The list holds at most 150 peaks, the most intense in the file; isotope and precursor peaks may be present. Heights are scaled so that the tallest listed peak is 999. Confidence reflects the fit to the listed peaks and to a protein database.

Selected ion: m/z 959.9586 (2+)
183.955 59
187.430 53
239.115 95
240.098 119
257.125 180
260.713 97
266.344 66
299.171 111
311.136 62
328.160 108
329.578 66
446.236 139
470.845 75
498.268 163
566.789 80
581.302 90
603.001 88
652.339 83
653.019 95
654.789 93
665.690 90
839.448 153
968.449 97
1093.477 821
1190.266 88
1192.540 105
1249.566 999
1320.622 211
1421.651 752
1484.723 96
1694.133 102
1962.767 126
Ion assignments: 446.24 = y4, 1093.48 = y10, 1192.54 = y11, 1249.57 = y12, 1421.65 = y14, 299.17 = b3, 498.27 = b5, 581.30 = b6-H2O, 652.34 = b7-H2O, 257.13 = int(QQ), 328.16 = int(QQA)
Call: GIQQATAGVSQDTSENANK
Confidence: 0.90
Elemental formula: C76H127N25O33
Theoretical neutral mass: 1917.9028 Da
Error: -0.1 ppm
Explained intensity: 64%
Bonds covered: 6 of 18
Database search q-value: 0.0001
Taxon: Mus musculus

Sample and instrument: The sample is from Mus musculus. Conditions of this sample: material: RNA pull-down eluate from differentiated neuronal cell lysate; extract: desthiobiotinylated RNA affinity purification. Proteolysis was carried out with trypsin. Run on Q Exactive HF. The peak lists were processed by MaxQuant, which moves fragments of known charge to their 1+ m/z.